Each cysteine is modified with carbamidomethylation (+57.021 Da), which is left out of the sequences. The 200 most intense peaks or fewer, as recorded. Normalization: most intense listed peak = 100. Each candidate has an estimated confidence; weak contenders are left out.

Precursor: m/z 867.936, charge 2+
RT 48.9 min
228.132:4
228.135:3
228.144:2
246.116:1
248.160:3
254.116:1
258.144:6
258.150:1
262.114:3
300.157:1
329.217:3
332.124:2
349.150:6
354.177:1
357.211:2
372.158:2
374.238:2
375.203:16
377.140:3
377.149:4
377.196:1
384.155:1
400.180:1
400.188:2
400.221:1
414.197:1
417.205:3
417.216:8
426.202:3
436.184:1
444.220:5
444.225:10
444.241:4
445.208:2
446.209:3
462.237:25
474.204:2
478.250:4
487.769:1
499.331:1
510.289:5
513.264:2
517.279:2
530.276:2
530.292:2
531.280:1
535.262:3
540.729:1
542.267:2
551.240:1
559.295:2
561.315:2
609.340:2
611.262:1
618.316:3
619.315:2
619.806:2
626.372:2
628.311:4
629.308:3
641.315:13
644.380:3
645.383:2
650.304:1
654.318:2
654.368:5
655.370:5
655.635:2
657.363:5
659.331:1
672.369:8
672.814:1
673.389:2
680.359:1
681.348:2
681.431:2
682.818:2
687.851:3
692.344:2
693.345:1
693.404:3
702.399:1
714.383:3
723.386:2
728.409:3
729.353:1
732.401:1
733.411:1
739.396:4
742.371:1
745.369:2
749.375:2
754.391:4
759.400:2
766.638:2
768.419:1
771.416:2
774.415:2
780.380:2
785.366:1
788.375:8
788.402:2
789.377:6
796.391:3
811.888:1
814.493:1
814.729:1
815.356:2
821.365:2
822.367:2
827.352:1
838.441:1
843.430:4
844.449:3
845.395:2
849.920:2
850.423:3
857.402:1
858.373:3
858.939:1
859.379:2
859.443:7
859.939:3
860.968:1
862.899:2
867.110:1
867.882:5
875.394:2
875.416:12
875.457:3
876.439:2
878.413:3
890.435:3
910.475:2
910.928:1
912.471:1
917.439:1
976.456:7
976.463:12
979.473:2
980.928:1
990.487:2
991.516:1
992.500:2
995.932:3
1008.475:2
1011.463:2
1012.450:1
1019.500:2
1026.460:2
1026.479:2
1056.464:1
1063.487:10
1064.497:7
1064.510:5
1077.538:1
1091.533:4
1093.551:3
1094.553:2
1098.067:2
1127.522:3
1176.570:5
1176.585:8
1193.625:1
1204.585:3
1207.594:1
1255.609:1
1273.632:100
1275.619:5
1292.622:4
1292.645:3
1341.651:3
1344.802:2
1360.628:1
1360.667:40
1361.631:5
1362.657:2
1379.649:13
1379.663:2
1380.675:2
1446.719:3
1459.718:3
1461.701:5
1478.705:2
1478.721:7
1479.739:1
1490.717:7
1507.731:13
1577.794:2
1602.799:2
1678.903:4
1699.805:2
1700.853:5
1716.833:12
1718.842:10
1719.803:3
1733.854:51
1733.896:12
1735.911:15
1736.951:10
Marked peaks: 248.160 (y2 +TK); 377.196 (y3 +E); 478.250 (y4 +T); 641.315 (y5 +Y); 788.375 (y6 +F); 875.416 (y7 +S); 976.463 (y8 +T); 1063.487 (y9 +S); 1176.585 (y10 +L); 1273.632 (y11 +P); 1360.667 (y12 +S); 1507.731 (y13 +F); 228.135 (b2 +LN); 375.203 (b3 +F); 462.237 (b4 +S); 559.295 (b5 +P); 672.369 (b6 +L); 759.400 (b7 +S); 857.402 (y7-H2O); 1255.609 (y11-H2O); 628.311 (y11-H2O++); 1490.717 (y13-NH3); 745.369 (y13-H2O++); 444.225 (b4-H2O); 445.208 (b4-NH3); 542.267 (b5-NH3); 654.368 (b6-H2O); 742.371 (b7-NH3); 843.430 (b8-NH3); 1077.538 (b10-NH3); 1341.651 (b12-NH3); 644.380 (a6); 858.939 (p-H2O++); 349.150 (internal NFS); 645.383 (a6 13C); 789.377 (y6 13C); 1064.497 (y9 13C)
First choice: LNFSPLSTSFYTETK (confidence 99%)
Mods: none; Share of listed intensity explained: 41%; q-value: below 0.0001; Precursor neutral mass: 1733.857 Da; Residues whose order the peaks leave open: L1-N2, T14-K15

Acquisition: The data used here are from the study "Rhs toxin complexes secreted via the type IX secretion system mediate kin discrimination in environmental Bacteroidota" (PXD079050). Species sampled: Chryseobacterium nematophagum. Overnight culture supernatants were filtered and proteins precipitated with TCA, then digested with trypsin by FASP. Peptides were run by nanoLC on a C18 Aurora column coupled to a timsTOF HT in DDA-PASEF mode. Recorded for this sample: material: culture supernatant (secreted proteins); time: overnight culture; extract: TCA precipitation. Protease for the digest: trypsin. Analysis was carried out on timsTOF HT.